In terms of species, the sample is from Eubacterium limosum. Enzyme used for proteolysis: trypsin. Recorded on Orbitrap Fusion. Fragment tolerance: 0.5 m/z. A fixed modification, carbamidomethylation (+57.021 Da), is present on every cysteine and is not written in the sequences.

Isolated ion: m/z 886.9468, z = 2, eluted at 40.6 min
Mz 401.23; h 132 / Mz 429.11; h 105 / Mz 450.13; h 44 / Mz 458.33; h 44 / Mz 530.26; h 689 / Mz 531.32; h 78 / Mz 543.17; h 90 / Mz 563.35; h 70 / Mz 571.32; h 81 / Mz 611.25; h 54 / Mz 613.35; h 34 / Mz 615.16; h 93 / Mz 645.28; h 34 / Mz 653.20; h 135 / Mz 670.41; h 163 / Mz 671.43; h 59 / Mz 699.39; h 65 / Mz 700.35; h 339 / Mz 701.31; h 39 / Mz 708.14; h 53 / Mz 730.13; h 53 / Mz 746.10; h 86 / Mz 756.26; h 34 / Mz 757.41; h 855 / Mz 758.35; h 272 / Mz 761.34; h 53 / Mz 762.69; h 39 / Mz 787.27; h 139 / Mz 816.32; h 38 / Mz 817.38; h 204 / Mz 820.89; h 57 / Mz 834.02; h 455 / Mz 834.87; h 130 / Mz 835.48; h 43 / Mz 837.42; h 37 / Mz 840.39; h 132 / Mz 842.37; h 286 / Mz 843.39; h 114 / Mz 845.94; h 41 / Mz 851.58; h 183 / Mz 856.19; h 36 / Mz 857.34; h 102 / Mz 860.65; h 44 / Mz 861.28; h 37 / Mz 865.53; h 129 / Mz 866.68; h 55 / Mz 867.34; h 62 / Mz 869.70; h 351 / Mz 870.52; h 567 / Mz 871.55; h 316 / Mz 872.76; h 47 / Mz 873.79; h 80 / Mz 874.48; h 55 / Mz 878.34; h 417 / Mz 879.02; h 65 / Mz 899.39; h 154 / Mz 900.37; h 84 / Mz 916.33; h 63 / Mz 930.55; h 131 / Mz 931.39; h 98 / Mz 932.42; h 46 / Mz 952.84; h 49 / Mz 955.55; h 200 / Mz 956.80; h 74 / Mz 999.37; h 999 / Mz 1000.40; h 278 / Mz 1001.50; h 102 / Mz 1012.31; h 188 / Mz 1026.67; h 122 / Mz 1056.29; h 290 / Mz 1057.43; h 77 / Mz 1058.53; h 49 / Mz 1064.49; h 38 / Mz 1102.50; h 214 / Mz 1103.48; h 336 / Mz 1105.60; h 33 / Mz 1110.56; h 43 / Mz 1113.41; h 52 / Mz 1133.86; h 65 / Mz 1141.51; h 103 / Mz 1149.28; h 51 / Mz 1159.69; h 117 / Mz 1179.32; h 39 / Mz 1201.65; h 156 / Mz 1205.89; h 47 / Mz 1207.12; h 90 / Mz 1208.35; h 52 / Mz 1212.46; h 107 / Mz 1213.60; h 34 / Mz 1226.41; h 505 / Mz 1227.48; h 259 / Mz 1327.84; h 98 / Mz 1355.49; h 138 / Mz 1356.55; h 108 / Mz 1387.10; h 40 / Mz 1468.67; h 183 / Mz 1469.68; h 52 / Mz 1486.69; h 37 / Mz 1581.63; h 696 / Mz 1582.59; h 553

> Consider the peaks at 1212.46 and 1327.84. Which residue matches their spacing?
Peak-to-peak difference 115.38; matches aspartate (D), residue mass 115.03.

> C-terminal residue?
Arginine, symbol R.

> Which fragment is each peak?
401.23 [y3] | 530.26 [y4] | 531.32 [y4 isotope] | 543.17 [b5-H2O] | 571.32 [y11 2+] | 700.35 [y6] | 701.31 [y6 isotope] | 757.41 [y7] | 758.35 [y7 isotope] | 870.52 [y8] | 871.55 [y8 isotope] | 878.34 [precursor-H2O 2+] | 1026.67 [y10] | 1141.51 [y11] | 1212.46 [y12] | 1213.60 [y12 isotope] | 1327.84 [y13]

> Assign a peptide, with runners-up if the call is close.
CEGVDADGVIGGIELLR, probability 0.99

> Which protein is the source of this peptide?
NAD(P)-binding protein (PTZ04_05920, A0ABT5UP82), residues 295 to 311 (shared; other genes: 2).

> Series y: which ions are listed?
y3, y4, y6, y7, y8, y10, y11, y12 and y13.

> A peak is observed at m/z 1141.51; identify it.
The signal at m/z 1141.51 corresponds to y11, namely the last 11 residues (DGVIGGIELLR), charge 1+.